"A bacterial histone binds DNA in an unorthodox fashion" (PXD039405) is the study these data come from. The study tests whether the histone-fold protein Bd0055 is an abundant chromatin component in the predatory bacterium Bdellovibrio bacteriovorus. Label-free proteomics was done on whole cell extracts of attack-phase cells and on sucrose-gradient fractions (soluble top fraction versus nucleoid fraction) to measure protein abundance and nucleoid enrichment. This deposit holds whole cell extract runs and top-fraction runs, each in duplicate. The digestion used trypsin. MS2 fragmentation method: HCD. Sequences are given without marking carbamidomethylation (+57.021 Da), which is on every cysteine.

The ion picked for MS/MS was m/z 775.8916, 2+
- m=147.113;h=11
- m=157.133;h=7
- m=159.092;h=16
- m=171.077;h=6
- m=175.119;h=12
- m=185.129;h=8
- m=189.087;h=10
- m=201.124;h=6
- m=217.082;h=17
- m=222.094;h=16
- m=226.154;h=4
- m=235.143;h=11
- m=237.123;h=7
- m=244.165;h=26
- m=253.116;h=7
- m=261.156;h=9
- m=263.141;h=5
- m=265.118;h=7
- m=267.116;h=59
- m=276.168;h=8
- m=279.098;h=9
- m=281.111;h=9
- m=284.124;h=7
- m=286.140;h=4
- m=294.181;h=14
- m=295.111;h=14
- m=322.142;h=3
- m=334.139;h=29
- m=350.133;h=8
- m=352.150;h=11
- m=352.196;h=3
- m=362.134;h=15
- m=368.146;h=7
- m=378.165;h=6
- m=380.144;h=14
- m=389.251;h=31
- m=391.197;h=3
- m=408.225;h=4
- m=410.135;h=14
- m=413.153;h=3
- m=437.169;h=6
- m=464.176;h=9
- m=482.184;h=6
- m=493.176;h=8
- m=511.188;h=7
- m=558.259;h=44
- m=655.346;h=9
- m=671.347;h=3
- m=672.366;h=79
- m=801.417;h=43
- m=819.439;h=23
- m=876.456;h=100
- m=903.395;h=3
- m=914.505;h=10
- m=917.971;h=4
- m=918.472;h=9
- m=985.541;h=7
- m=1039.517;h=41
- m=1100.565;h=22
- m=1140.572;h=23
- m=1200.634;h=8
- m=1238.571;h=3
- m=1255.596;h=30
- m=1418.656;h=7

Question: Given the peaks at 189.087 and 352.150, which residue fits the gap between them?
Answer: The gap equals 163.063 and corresponds to tyrosine (Y), which has a residue mass of 163.063.

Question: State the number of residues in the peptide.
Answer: 14 residues.

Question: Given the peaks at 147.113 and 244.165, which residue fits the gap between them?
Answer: Here the gap is 97.052, a match for proline (P) with its residue mass of 97.053.

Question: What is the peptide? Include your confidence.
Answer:
1. STYVDALPTMIDPK (very high)

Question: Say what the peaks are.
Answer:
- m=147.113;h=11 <y1>
- m=157.133;h=7 <n/a>
- m=159.092;h=16 <n/a>
- m=171.077;h=6 <b2-H2O>
- m=175.119;h=12 <n/a>
- m=185.129;h=8 <n/a>
- m=189.087;h=10 <b2>
- m=201.124;h=6 <n/a>
- m=217.082;h=17 <n/a>
- m=222.094;h=16 <n/a>
- m=226.154;h=4 <y2-H2O>
- m=235.143;h=11 <n/a>
- m=237.123;h=7 <n/a>
- m=244.165;h=26 <y2>
- m=253.116;h=7 <n/a>
- m=261.156;h=9 <n/a>
- m=263.141;h=5 <n/a>
- m=265.118;h=7 <n/a>
- m=267.116;h=59 <n/a>
- m=276.168;h=8 <n/a>
- m=279.098;h=9 <n/a>
- m=281.111;h=9 <n/a>
- m=284.124;h=7 <n/a>
- m=286.140;h=4 <n/a>
- m=294.181;h=14 <n/a>
- m=295.111;h=14 <n/a>
- m=322.142;h=3 <n/a>
- m=334.139;h=29 <b3-H2O>
- m=350.133;h=8 <n/a>
- m=352.150;h=11 <b3>
- m=352.196;h=3 <n/a>
- m=362.134;h=15 <n/a>
- m=368.146;h=7 <n/a>
- m=378.165;h=6 <n/a>
- m=380.144;h=14 <n/a>
- m=389.251;h=31 <n/a>
- m=391.197;h=3 <n/a>
- m=408.225;h=4 <n/a>
- m=410.135;h=14 <n/a>
- m=413.153;h=3 <n/a>
- m=437.169;h=6 <n/a>
- m=464.176;h=9 <n/a>
- m=482.184;h=6 <n/a>
- m=493.176;h=8 <n/a>
- m=511.188;h=7 <n/a>
- m=558.259;h=44 <n/a>
- m=655.346;h=9 <n/a>
- m=671.347;h=3 <n/a>
- m=672.366;h=79 <n/a>
- m=801.417;h=43 <y7>
- m=819.439;h=23 <n/a>
- m=876.456;h=100 <n/a>
- m=903.395;h=3 <n/a>
- m=914.505;h=10 <y8>
- m=917.971;h=4 <n/a>
- m=918.472;h=9 <n/a>
- m=985.541;h=7 <y9>
- m=1039.517;h=41 <n/a>
- m=1100.565;h=22 <y10>
- m=1140.572;h=23 <n/a>
- m=1200.634;h=8 <n/a>
- m=1238.571;h=3 <n/a>
- m=1255.596;h=30 <n/a>
- m=1418.656;h=7 <n/a>
Probable co-eluting peptide: MYDTYGFPADLTR, 2+, precursor 775.35. Ions: y1 175.119, y2 276.168, b2 295.111, y3 389.251, b3 410.135, b4 511.188, y6 672.366, y7 819.439, y8 876.456, y9 1039.517, y10 1140.572, y11 1255.596, y12 1418.656